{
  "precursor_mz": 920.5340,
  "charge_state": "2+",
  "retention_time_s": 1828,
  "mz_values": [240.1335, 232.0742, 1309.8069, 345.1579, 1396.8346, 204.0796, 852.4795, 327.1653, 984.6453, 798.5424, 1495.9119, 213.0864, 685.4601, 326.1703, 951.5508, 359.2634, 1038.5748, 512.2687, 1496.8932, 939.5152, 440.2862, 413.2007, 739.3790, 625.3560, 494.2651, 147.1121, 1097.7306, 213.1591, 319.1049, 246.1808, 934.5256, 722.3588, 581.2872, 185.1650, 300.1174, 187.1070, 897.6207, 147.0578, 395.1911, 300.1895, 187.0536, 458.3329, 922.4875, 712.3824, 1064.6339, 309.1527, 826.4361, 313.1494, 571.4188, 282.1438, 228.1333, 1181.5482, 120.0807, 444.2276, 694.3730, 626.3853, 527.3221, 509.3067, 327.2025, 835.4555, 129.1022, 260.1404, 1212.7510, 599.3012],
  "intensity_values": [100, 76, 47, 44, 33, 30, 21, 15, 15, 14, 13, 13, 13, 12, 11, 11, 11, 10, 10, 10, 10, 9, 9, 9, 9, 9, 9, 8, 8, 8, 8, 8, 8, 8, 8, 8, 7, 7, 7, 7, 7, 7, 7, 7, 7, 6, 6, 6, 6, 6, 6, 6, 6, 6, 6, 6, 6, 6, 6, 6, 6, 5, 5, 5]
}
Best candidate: GC[Propionamide]IVSPDLSVLNLVIVK
How sure: 0.75
Alternatives: none
Observed mass: 1839.053 Da
What each peak is: 232.0742 [b2], 1309.8069 [y12], 345.1579 [b3], 1396.8346 [y13], 204.0796 [a2], 984.6453 [y9], 798.5424 [y7], 1495.9119 [y14], 213.0864 [PD internal], 685.4601 [y6], 326.1703 [PDL internal], 359.2634 [y3], 512.2687 [PDLSV internal], 440.2862 [VLNL internal], 413.2007 [SPDL internal], 625.3560 [PDLSVL internal], 147.1121 [y1], 1097.7306 [y10], 213.1591 [IV internal], 246.1808 [y2], 185.1650 [IV-CO internal], 300.1174 [SPD internal], 187.1070 [VS internal], 897.6207 [y8], 300.1895 [IVS internal], 458.3329 [y4], 571.4188 [y5], 228.1333 [LN internal], 444.2276 [b4], 327.2025 [VLN internal], 129.1022 [y1-H2O], 1212.7510 [y11]

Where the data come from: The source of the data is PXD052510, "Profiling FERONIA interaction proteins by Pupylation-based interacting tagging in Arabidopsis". The sample comes from Arabidopsis thaliana. The study profiles proteins interacting with the receptor kinase FERONIA in Arabidopsis using pupylation-based proximity tagging (PUP-IT) with FLAG-PupE enrichment. Protoplasts transiently expressing FER-PafA (or PafA alone) and seedlings or flowers of an estradiol-inducible PUP-IT FER transgenic line (estradiol versus DMSO) were analysed in triplicate. Anti-FLAG immunoprecipitation of pupylated proteins, SDS-PAGE, in-gel trypsin digestion, C18 tip cleanup; Easy-nLC 1200 C18 42-min gradient, Orbitrap Fusion Lumos DDA, label-free quantification in Proteome Discoverer 2.2. The sample: strain: Col-0; extract: anti-FLAG immunoprecipitation of pupylated proteins. Proteins were digested with trypsin. Setup: Orbitrap Fusion Lumos, HCD.